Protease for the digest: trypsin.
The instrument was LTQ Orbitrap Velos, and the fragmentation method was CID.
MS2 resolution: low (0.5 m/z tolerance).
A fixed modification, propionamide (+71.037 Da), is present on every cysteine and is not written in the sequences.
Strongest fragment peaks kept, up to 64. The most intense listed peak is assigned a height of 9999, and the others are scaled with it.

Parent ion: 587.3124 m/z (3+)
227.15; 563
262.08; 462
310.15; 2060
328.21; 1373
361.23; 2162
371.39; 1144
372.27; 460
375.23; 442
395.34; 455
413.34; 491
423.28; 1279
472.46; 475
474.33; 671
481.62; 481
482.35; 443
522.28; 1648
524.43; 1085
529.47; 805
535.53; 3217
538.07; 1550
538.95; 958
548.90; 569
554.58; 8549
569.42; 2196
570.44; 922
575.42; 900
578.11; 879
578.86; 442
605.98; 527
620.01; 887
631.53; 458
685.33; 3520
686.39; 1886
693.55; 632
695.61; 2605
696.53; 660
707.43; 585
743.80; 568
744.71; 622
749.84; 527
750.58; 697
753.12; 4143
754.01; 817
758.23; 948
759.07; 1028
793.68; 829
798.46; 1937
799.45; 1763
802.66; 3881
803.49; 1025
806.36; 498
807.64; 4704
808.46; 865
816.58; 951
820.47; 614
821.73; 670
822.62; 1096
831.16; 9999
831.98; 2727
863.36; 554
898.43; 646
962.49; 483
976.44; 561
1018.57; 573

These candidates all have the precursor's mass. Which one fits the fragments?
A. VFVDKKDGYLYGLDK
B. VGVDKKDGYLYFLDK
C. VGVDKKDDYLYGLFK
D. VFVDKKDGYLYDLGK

Option B. The b and y ion matches total 9 for A, 20 for B, 8 for C and 5 for D.

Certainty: firm
Peak annotations: {"262.08": "y2", "375.23": "y3", "522.28": "y4", "529.47": "b10-H2O^2 or y13-H2O^3", "535.53": "y13^3", "554.58": "y14^3", "620.01": "b11^2", "631.53": "y10^2", "685.33": "y5", "686.39": "y5 isotope", "693.55": "b12^2", "695.61": "y11^2", "749.84": "b13^2", "753.12": "y12^2", "798.46": "y6", "802.66": "y13^2", "807.64": "b14^2", "831.16": "y14^2", "962.49": "b9", "1018.57": "y8"}